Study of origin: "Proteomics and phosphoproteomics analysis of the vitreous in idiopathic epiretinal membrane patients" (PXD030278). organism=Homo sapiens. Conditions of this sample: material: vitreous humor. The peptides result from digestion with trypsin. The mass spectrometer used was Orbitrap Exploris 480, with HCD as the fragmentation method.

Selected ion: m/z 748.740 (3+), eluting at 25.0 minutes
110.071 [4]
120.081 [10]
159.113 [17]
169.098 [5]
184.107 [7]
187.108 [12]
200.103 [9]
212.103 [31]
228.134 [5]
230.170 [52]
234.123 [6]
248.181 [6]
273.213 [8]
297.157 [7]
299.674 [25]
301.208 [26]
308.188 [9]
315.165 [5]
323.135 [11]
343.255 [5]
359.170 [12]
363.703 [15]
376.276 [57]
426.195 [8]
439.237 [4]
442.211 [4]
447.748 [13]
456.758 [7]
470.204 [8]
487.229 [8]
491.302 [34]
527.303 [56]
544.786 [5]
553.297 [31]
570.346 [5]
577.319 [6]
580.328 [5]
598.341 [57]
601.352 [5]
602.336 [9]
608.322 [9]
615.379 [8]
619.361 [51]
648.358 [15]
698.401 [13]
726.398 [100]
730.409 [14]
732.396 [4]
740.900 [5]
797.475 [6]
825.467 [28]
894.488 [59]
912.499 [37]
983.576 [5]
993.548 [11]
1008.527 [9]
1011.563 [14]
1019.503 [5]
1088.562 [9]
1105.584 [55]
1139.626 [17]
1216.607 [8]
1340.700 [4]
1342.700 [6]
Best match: [TMT6plex]-APEAQVSVQPNFQQDK[TMT6plex] (confidence 99%)
Modifications: a TMT 6/10/11-plex tag on the N-terminus and a TMT 6/10/11-plex tag on K16
Elemental formula: C93[13C]8H160N24[15N]2O31
Calculated monoisotopic mass: 2243.1952 Da
Bond coverage: 13 of 15
From protein: Prostaglandin-H2 D-isomerase (PTGDS, P41222)
Position in protein: 23-38
Precursor neutral mass: 2243.198 Da
Termini: one end was not made by the enzyme
Ions assigned:
376.276 → y1
491.302 → y2
619.361 → y3
894.488 → y5
447.748 → y5^2
1008.527 → y6
1105.584 → y7
553.297 → y7^2
301.208 → b1
527.303 → b3
598.341 → b4
726.398 → b5
825.467 → b6
912.499 → b7
1011.563 → b8
1139.626 → b9
601.352 → y3-H2O
602.336 → y3-NH3
439.237 → y5-NH3^2
1088.562 → y7-NH3
544.786 → y7-NH3^2
1216.607 → y8-NH3
608.322 → y8-H2O^2
580.328 → b4-H2O
993.548 → b8-H2O
273.213 → a1
570.346 → a4
698.401 → a5
797.475 → a6
983.576 → a8
159.113 → internal VS-CO
169.098 → internal VS-H2O
184.107 → internal PN-CO
187.108 → internal VS
200.103 → internal AQ
212.103 → internal PN
228.134 → internal QV
297.157 → internal QVS-H2O
315.165 → internal QVS
359.170 → internal PNF
426.195 → internal PEAQ
487.229 → internal QPNF
120.081 → Imm-F
230.170 → intact tag